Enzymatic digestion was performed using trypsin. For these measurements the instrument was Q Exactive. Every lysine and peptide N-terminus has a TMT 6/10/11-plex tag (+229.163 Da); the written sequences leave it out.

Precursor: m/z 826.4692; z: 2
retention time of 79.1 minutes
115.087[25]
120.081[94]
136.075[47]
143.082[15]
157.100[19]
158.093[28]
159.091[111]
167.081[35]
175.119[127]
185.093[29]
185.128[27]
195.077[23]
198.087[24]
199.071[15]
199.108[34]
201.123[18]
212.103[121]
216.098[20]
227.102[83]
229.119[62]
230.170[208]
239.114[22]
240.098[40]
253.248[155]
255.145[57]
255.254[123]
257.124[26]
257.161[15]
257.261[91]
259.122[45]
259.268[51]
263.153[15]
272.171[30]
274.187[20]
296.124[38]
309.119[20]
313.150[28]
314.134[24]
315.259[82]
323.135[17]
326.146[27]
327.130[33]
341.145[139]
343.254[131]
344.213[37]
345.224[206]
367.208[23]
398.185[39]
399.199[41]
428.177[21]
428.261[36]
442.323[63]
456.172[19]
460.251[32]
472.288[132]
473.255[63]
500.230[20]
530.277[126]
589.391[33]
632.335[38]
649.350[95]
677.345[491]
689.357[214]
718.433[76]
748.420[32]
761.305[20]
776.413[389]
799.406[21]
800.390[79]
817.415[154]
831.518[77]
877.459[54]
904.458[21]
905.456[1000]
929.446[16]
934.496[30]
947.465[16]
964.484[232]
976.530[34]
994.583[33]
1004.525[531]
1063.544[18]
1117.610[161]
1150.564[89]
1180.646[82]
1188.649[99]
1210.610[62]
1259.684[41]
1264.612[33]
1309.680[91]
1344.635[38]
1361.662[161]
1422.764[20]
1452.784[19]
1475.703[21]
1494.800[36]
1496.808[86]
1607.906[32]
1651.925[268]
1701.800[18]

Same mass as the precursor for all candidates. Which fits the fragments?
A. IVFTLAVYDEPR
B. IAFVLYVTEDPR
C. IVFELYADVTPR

C, that is, IVFELYADVTPR. The number of matched b and y ions is 8 for A, 4 for B and 14 for C.

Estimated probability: 99%
Annotation: [(175.119, "y1"), (272.171, "y2"), (472.288, "y4"), (934.496, "y8"), (1063.544, "y9"), (1210.610, "y10"), (1309.680, "y11"), (343.254, "b1"), (442.323, "b2"), (589.391, "b3"), (718.433, "b4"), (831.518, "b5"), (994.583, "b6"), (1180.646, "b8"), (158.093, "y1-17"), (255.145, "y2-17"), (315.259, "a1"), (1651.925, "p"), (120.081, "imm F"), (136.075, "imm Y"), (230.170, "tag ion")]
Further peaks fit a co-eluting peptide: NEGFVEVLAAQQSPENPNWFQGTADAVR, charge 4, m/z 826.66; its peaks: y2 274.187, y3 345.224, y4 460.251, b2 473.255, b3 530.277, y6 632.335, b4 677.345, y7 689.357, b5 776.413, y8 817.415, b6 905.456, y9 964.484, b7 1004.525, b8 1117.610, y10 1150.564, b9 1188.649, b10 1259.684, y11 1264.612, y12 1361.662, y13 1475.703, y15 1701.800